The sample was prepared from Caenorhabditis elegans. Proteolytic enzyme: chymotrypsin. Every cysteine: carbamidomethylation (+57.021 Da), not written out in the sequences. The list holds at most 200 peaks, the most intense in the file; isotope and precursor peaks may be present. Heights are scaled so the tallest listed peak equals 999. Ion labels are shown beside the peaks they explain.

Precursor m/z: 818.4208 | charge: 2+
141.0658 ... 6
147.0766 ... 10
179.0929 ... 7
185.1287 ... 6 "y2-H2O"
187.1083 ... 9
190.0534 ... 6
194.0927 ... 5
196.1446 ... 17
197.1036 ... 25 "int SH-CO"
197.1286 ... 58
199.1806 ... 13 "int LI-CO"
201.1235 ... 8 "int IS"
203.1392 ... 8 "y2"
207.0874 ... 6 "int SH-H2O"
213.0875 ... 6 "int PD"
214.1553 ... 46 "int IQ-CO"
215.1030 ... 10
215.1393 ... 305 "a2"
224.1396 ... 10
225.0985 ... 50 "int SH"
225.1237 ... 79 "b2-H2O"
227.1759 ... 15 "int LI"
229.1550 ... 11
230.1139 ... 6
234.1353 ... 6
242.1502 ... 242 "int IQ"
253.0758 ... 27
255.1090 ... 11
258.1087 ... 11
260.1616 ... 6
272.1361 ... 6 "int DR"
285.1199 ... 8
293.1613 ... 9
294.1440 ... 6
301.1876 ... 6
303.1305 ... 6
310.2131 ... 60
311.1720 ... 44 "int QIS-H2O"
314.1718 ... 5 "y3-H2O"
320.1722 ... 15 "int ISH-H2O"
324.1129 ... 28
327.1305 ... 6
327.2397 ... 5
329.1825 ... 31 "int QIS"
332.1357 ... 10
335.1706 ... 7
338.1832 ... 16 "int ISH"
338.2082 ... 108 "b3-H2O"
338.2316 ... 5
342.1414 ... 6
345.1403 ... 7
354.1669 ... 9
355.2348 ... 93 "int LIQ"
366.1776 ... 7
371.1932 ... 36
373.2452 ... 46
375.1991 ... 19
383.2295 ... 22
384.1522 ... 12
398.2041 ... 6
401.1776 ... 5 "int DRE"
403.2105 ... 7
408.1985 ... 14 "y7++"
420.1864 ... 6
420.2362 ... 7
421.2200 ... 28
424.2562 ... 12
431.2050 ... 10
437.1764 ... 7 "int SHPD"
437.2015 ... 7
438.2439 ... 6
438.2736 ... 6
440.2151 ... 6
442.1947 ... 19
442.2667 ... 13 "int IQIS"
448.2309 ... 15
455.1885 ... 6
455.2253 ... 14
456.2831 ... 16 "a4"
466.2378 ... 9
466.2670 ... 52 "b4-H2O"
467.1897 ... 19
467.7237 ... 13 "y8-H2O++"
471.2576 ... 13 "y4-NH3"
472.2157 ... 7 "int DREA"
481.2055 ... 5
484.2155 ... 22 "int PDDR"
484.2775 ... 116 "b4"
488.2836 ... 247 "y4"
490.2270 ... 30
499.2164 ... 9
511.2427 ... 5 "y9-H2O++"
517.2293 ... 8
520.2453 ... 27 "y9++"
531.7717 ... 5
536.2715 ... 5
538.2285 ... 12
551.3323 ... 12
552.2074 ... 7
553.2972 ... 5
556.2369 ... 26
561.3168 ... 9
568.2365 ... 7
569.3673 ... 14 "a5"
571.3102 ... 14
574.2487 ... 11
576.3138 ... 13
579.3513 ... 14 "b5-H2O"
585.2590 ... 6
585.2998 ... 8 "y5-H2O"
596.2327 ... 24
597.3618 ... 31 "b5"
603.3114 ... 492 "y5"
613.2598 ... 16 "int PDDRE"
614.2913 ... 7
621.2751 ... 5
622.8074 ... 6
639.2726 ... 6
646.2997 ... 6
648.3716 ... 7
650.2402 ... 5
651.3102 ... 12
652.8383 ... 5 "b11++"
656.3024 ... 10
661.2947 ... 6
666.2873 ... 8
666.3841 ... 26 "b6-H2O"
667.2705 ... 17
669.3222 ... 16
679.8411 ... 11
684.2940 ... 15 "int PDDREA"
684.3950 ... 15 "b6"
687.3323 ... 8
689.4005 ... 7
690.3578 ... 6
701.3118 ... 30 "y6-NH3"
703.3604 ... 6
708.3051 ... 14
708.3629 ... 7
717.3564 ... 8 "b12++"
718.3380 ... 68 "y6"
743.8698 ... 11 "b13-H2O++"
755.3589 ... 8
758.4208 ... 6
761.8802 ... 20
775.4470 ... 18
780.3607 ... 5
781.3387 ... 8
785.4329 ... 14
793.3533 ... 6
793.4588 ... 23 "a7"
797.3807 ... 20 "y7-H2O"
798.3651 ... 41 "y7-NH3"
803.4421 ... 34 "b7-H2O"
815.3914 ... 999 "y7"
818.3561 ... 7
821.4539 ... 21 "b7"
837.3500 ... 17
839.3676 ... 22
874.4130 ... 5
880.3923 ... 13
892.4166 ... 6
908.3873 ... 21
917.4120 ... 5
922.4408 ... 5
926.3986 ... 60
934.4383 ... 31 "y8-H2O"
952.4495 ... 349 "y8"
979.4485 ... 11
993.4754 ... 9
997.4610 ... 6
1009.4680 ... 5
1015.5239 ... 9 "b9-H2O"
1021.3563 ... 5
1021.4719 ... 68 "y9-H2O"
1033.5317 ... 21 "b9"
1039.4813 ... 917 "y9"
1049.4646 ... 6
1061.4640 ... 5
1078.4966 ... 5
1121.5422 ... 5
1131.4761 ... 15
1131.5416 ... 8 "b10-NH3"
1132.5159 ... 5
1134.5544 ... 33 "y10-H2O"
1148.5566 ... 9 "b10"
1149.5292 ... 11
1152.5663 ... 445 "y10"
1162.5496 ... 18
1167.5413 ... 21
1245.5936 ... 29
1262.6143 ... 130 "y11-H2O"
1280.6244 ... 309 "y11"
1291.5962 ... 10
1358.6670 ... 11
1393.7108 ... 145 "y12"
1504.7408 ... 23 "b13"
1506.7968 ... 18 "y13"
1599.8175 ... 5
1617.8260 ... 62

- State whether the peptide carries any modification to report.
  No, nothing to report.

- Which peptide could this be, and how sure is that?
  1. ELIQISHPDDREAL [near certain]

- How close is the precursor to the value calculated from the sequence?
  With a calculated m/z of 818.4205, the error comes to +0.4 ppm.

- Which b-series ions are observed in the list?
  b4, b5, b6, b7, b9, b10, b11, b12 and b13.